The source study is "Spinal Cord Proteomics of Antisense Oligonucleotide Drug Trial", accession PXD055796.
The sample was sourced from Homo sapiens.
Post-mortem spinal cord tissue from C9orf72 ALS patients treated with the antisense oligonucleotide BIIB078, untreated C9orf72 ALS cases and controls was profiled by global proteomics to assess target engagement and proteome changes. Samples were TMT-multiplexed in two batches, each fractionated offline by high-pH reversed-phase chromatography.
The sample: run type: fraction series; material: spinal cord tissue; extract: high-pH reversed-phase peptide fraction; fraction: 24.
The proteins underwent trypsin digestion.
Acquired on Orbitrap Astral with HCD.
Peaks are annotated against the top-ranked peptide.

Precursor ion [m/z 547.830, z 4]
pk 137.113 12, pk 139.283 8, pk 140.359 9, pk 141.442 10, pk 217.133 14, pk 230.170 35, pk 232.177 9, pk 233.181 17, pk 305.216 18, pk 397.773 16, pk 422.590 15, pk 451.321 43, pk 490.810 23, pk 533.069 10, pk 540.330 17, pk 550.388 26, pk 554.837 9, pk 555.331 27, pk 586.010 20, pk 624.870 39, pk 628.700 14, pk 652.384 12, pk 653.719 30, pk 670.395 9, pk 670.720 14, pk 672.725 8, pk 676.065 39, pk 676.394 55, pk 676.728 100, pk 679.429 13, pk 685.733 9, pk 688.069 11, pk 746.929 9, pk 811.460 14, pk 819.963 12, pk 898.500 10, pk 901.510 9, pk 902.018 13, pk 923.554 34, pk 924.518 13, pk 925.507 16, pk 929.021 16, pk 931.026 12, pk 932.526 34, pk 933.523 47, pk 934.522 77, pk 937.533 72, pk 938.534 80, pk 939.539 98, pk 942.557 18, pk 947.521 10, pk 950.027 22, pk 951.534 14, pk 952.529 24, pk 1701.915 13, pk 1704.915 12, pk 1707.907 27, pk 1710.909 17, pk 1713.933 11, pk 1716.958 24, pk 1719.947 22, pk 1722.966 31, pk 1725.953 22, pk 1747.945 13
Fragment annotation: y1 +K(+304.21) 451.321, y2 +V 550.388, y3 +E 679.429, y5 +PF 923.554, y6(2+) +R 540.330, b2(2+) +(+304.21)-GK(+304.21) 397.773, b3(2+) +W 490.810, b4(2+) +E 555.331, b5(3+) +R 422.590, b8(2+) +PFE 819.963, b5-NH3(2+) 624.870, b7-NH3(2+) 746.929, b8-NH3(2+) 811.460, whole tag 305.216
Interpretation: (+304.21)-GK(+304.21)WERPFEVK(+304.21)
Match confidence: confident
Calculated monoisotopic mass: 2187.2986 Da
Matched intensity: 20%
Bond coverage: 7 of 9
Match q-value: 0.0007
Protein: Alpha-1-antitrypsin (SERPINA1, P01009)
Organism: Homo sapiens
Order not fixed by the main ion series: G1-K2, P6-F7